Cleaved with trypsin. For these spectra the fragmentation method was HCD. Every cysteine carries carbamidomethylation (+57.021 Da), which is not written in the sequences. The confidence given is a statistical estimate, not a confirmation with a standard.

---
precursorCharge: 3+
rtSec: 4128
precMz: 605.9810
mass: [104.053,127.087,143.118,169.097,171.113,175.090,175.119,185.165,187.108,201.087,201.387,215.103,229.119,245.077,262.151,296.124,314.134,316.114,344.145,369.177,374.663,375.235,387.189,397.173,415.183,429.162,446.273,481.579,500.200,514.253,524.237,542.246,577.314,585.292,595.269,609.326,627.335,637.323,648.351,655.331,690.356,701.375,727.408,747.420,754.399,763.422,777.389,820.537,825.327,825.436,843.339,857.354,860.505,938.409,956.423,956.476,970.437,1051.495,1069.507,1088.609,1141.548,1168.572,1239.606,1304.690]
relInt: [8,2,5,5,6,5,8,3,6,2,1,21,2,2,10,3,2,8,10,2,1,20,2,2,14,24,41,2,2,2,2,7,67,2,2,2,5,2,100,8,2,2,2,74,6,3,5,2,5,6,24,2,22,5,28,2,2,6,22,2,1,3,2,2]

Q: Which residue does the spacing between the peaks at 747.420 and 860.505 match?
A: The match is leucine or isoleucine (L/I): gap 113.085, residue mass 113.084.

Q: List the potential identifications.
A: VDEAPSEDLLVAMALSR [0.99]

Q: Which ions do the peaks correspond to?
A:
  104.053 Imm-M
  143.118 int. VA-CO
  169.097 int. AP
  171.113 int. VA
  175.119 y1
  187.108 a2
  201.087 int. EA
  215.103 b2
  229.119 int. DL
  245.077 int. DE
  262.151 y2
  296.124 int. PSE-H2O
  314.134 int. PSE
  316.114 int. DEA
  344.145 b3
  375.235 y3
  387.189 a4
  397.173 b4-H2O
  415.183 b4
  429.162 int. PSED
  446.273 y4
  542.246 int. PSEDL
  577.314 y5
  648.351 y6
  655.331 int. PSEDLL
  701.375 y13^2+
  747.420 y7
  825.327 b8-H2O
  843.339 b8
  860.505 y8
  938.409 b9-H2O
  956.423 b9
  1051.495 b10-H2O
  1069.507 b10
  1088.609 y10
  1168.572 b11
  1239.606 b12
  1304.690 y12

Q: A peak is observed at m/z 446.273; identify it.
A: m/z 446.273 is identified as y4, representing the last 4 residues (ALSR), charge 1+.

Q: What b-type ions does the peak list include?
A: b2, b3, b4, b8, b9, b10, b11 and b12.

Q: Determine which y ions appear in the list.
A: y1, y2, y3, y4, y5, y6, y7, y8, y10, y12 and y13.

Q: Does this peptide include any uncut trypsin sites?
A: No site was missed.